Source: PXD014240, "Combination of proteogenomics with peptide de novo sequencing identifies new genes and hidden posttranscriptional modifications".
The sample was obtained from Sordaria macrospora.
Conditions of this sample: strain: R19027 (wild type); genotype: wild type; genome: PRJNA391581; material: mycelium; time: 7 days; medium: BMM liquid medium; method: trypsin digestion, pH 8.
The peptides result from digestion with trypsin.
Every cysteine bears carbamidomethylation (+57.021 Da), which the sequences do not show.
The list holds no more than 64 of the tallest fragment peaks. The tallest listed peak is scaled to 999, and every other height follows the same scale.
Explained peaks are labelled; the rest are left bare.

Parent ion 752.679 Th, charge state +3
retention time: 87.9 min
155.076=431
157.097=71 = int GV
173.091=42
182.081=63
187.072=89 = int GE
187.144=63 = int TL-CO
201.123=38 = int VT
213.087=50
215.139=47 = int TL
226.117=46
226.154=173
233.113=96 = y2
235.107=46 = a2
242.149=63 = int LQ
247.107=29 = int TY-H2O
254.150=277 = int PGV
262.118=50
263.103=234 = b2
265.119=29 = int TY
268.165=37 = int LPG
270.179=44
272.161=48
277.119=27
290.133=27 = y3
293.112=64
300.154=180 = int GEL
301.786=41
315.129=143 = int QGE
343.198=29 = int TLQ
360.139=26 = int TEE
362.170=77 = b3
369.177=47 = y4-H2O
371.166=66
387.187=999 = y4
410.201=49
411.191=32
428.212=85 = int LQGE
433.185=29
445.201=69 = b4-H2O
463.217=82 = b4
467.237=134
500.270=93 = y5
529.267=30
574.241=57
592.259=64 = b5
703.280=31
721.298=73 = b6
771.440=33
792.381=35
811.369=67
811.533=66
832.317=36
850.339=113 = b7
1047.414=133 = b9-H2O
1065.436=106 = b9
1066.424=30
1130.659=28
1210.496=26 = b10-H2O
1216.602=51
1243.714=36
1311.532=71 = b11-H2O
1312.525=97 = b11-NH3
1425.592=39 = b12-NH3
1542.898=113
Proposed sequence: FDVTEEENTYTLQGELPGVD [99%]
PTMs: none
Formula: C98H146N22O39
Monoisotopic mass: 2255.0118 Da
From protein: SHSP domain-containing protein (SMACR_09240, A0A8S8ZPG0)
Position in protein: 62-81
Species: Sordaria macrospora